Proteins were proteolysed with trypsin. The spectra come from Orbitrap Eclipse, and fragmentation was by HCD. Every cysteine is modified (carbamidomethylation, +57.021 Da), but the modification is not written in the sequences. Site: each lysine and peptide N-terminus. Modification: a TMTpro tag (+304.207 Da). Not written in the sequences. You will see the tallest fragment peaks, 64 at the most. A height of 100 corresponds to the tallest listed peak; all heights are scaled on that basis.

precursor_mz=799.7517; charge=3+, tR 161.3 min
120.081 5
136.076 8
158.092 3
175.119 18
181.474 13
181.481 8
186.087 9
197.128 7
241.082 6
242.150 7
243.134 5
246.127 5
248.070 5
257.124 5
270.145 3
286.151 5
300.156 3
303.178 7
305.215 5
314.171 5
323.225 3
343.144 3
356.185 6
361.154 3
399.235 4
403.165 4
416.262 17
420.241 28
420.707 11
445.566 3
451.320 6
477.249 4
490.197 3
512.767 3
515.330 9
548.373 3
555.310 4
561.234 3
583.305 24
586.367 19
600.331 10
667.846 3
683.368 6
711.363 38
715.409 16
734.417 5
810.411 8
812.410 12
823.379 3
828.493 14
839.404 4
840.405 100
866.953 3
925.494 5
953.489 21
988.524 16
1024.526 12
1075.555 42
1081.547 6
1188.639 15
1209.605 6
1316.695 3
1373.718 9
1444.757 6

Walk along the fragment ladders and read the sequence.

The precursor is at m/z 799.7517, its charge is 3+, and its neutral mass is 2396.233 Da.

y-ion ladder, read starting at the C-terminus, from H2O plus a proton (19.018):
y1 175.119: +156.101 = R
y2 303.178: +128.059 = Q
y3 416.262: +113.084 = L/I
y4 515.330: +99.068 = V
y5 586.367: +71.037 = A
y6 715.409: +129.042 = E
y7 828.493: +113.084 = L/I
y8 988.524: +160.031 = C(+57.02)
y9 1075.555: +87.031 = S
y10 1188.639: +113.084 = L/I
y11 1316.695: +128.056 = Q
y12 1373.718: +57.023 = G
y13 1444.757: +71.039 = A
From the last y ion to the intact peptide (MH+): 952.48 = a stretch that the mass alone does not identify

With a proton (1.007) as the starting point, the b ladder from the N-terminus reads:
b1 420.241: +419.234 = D with the terminal +304.21
b2 583.305: +163.064 = Y
b3 711.363: +128.058 = Q
b4 840.405: +129.042 = E
b5 953.489: +113.084 = L/I
b6 1024.526: +71.037 = A
b7 1081.547: +57.021 = G
b8 1209.605: +128.058 = Q

Spectrum assigned to DYQEIAGQLSCLEAVLQR (calc. 2396.233 Da). Caveat: nothing in these steps tells L from I.

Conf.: 99%
What each peak is: imm. Y 136.076 | y(1)-NH3 158.092 | y(1) 175.119 | GQ internal 186.087 | QL internal 242.150 | EI internal 243.134 | SC internal 248.070 | AGQ internal 257.124 | y(2)-NH3 286.151 | EAV internal 300.156 | y(2) 303.178 | intact tag 305.215 | EIA internal 314.171 | LSC-H2O internal 343.144 | LSC internal 361.154 | y(3)-NH3 399.235 | CLE internal 403.165 | y(3) 416.262 | b(1) 420.241 | SCLE internal 490.197 | y(4) 515.330 | a(2) 555.310 | b(2) 583.305 | y(5) 586.367 | a(3) 683.368 | b(3) 711.363 | y(6) 715.409 | a(4) 812.410 | b(4)-NH3 823.379 | y(7) 828.493 | b(4) 840.405 | a(5) 925.494 | b(5) 953.489 | y(8) 988.524 | b(6) 1024.526 | y(9) 1075.555 | b(7) 1081.547 | y(10) 1188.639 | b(8) 1209.605 | y(11) 1316.695 | y(12) 1373.718 | y(13) 1444.757